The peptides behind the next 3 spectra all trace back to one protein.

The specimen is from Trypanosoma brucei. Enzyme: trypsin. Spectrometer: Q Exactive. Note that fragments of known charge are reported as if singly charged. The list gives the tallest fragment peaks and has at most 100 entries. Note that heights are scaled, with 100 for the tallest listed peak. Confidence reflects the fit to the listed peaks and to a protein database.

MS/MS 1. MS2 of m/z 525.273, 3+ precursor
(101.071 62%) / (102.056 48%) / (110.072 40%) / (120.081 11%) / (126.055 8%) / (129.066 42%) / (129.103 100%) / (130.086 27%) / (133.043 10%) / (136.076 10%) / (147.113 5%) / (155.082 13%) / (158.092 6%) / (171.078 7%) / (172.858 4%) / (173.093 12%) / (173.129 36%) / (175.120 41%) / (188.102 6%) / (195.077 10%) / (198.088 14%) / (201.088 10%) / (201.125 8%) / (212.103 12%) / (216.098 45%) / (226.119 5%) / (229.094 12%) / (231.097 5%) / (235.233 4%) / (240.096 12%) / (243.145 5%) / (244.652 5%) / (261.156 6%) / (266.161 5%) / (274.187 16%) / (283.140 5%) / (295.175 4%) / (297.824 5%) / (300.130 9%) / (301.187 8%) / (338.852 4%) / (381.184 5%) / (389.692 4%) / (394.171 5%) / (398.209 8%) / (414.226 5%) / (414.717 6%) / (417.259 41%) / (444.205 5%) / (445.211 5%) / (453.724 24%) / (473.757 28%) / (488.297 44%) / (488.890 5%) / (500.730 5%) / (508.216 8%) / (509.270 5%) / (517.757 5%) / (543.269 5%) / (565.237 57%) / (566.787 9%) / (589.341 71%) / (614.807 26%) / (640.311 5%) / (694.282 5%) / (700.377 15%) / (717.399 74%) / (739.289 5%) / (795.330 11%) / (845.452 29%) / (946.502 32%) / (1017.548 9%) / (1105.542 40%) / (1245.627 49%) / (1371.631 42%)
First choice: AGSLNNATQQTAGGKR
Estimated confidence: 0.99
Interpreted peaks: 101.071 -> a2 | 129.066 -> b2 | 155.082 -> AT-H2O internal | 158.092 -> y1-NH3 | 173.093 -> AT internal | 173.129 -> SL-CO internal | 175.120 -> y1 | 188.102 -> a3 | 198.088 -> b3-H2O | 201.125 -> SL internal | 216.098 -> b3 | 229.094 -> NN internal | 243.145 -> GGK internal | 244.652 -> y5 2+ | 295.175 -> y6 2+ | 300.130 -> NNA internal | 414.226 -> y8-H2O 2+ | 414.717 -> y8-NH3 2+ | 417.259 -> y4 | 473.757 -> y9 2+ | 488.297 -> y5 | 509.270 -> y10 2+ | 589.341 -> y6 | 614.807 -> y12-NH3 2+ | 700.377 -> y7-NH3 | 717.399 -> y7 | 845.452 -> y8 | 946.502 -> y9 | 1017.548 -> y10 | 1245.627 -> y12

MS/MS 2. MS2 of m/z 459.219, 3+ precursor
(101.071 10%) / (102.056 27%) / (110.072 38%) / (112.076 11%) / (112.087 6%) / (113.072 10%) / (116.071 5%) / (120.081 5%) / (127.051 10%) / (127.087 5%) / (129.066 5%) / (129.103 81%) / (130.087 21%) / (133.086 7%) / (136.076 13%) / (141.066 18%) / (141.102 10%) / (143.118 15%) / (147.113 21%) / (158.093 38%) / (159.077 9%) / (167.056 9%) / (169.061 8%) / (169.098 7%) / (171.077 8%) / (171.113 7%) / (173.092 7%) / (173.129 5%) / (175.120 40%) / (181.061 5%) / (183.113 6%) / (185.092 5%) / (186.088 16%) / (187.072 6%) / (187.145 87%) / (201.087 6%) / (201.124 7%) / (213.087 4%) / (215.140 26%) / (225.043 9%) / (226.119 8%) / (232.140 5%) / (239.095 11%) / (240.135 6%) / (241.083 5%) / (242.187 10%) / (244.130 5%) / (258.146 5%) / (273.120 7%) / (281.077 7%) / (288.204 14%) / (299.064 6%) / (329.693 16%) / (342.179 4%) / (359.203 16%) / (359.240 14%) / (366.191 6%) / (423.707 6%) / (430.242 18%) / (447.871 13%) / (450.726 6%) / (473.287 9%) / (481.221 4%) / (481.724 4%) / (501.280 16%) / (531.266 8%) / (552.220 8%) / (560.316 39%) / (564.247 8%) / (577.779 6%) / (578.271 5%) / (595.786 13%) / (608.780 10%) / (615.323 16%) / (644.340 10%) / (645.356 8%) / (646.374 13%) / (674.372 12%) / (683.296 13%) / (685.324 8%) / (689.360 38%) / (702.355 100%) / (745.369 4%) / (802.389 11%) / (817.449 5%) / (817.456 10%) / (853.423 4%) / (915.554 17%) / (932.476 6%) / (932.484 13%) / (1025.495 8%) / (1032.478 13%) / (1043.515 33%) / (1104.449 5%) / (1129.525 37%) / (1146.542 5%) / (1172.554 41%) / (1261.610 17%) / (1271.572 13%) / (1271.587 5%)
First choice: NAEEDKESNALR
Estimated confidence: 0.99
Interpreted peaks: 102.056 -> immonium E | 112.087 -> immonium R-NH3 | 158.093 -> a2 | 169.061 -> b2-NH3 | 175.120 -> y1 | 186.088 -> b2 | 273.120 -> SNA internal | 288.204 -> y2 | 359.240 -> y3 | 473.287 -> y4 | 531.266 -> y9 2+ | 560.316 -> y5 | 595.786 -> y10 2+ | 689.360 -> y6 | 817.456 -> y7 | 932.476 -> y8 | 1043.515 -> y9-H2O | 1172.554 -> y10-H2O | 1261.610 -> y11

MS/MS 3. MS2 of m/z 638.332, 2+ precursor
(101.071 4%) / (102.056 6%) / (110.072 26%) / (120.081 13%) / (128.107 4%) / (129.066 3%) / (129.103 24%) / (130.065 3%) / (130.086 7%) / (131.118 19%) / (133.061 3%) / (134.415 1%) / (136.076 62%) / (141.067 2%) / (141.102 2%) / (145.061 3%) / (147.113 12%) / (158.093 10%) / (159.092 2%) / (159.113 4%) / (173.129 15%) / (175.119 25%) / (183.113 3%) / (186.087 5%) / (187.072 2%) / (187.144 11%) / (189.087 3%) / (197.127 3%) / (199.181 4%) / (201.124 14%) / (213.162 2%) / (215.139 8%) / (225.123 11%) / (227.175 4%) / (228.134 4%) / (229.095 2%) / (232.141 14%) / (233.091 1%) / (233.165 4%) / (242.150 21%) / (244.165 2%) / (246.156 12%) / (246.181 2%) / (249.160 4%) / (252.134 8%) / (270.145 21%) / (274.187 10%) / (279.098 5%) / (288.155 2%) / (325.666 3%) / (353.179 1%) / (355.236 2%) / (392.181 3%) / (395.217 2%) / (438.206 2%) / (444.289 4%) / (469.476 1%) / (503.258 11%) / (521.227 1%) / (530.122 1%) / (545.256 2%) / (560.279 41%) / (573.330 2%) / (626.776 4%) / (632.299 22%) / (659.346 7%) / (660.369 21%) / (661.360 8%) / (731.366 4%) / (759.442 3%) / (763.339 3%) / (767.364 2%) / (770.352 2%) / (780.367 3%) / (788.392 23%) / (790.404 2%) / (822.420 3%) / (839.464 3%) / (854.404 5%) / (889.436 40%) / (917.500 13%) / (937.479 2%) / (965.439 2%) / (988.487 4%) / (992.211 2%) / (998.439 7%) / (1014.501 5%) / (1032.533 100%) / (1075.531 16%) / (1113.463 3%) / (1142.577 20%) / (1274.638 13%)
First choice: VTSVTGVEGVDGR
Estimated confidence: 0.99
Interpreted peaks: 102.056 -> immonium E | 158.093 -> y1-NH3 | 173.129 -> a2 | 175.119 -> y1 | 183.113 -> b2-H2O | 201.124 -> b2 | 232.141 -> y2 | 270.145 -> b3-H2O | 288.155 -> b3 | 503.258 -> y5 | 632.299 -> y6 | 731.366 -> y7 | 788.392 -> y8 | 889.436 -> y9 | 1075.531 -> y11

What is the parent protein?
Transcription elongation factor S-II, putative (28H13.140, Q586X9).

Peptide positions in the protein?
VTSVTGVEGVDGR (27-39), NAEEDKESNALR (95-106), AGSLNNATQQTAGGKR (131-146).

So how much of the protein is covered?
Coverage by residue: 41 of 467 (9%).